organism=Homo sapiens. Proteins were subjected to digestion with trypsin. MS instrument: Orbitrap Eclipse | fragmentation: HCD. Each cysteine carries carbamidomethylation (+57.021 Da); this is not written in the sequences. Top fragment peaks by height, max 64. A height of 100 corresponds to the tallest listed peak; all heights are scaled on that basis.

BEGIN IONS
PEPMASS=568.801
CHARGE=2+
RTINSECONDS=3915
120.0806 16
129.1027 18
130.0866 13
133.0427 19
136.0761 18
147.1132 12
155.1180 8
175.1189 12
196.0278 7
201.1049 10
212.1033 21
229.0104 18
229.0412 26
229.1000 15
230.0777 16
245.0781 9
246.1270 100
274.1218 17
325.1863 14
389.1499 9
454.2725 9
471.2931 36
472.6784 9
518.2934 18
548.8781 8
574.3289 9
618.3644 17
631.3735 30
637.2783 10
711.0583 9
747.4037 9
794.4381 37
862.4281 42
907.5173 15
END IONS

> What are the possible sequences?
1. NDLYITIER 99%

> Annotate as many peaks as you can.
m/z 175.1189: y1
m/z 518.2934: y4
m/z 631.3735: y5
m/z 794.4381: y6
m/z 907.5173: y7
m/z 454.2725: y7^2
m/z 230.0777: b2
m/z 136.0761: immonium Y

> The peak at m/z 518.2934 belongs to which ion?
The ion observed at m/z 518.2934 is y4. It represents the last 4 residues (TIER), charge 1+.

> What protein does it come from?
Dedicator of cytokinesis protein 4 (DOCK4, Q8N1I0), residues 402 to 410.

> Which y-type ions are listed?
y1, y4, y5, y6 and y7.

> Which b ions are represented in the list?
b2.